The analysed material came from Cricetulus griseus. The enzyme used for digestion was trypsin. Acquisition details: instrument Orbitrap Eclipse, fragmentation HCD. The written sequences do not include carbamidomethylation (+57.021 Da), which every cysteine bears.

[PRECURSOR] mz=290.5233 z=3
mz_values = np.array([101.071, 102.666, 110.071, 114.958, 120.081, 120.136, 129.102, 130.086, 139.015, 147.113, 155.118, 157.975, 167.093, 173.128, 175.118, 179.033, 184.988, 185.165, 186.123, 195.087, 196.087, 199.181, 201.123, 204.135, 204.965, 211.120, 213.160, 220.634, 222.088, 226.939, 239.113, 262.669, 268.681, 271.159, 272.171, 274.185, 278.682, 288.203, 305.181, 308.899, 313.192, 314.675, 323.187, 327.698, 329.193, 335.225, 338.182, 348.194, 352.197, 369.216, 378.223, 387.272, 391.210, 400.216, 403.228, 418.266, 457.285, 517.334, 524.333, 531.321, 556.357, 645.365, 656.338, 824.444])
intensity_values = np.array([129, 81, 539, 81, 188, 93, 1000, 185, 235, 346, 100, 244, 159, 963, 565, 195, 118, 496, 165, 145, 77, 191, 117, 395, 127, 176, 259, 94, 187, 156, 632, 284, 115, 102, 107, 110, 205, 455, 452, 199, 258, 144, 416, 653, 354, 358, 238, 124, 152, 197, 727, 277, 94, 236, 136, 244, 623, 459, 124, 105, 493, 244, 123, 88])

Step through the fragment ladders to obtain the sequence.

Charge 3+ and m/z 290.5233 put the neutral mass of the precursor at 868.548 Da.

y series read C-terminus first; origin at water plus a proton (19.018):
y1 175.118: +156.100 = R
y2 272.171: +97.053 = P
y3 329.193: +57.022 = G
y4 457.285: +128.092 = K
y5 556.357: +99.072 = V
MH+ minus the last y ion: 313.20 = unidentified residues

Result: (313.20 Da)VKGPR, incomplete where a mass is shown.

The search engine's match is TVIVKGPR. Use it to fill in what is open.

- TVI: calculated 313.200, observed 313.20
Peptide mass: 868.549 Da (calculated).

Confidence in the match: very strong, 99%
Peaks accounted for: y(1) = 175.118, y(2) = 272.171, y(3) = 329.193, y(4) = 457.285, y(5) = 556.357, y(5)^2+ = 278.682, y(5)^3+ = 186.123, y(6)^2+ = 335.225, b(2) = 201.123, y(4)-NH3^2+ = 220.634, a(2) = 173.128
Another precursor seems to contribute: LTHVLTGK (3+, m/z 290.18): y(1) = 147.113, y(2) = 204.135, y(3) = 305.181, b(3) = 352.197, y(4) = 418.266, y(5) = 517.334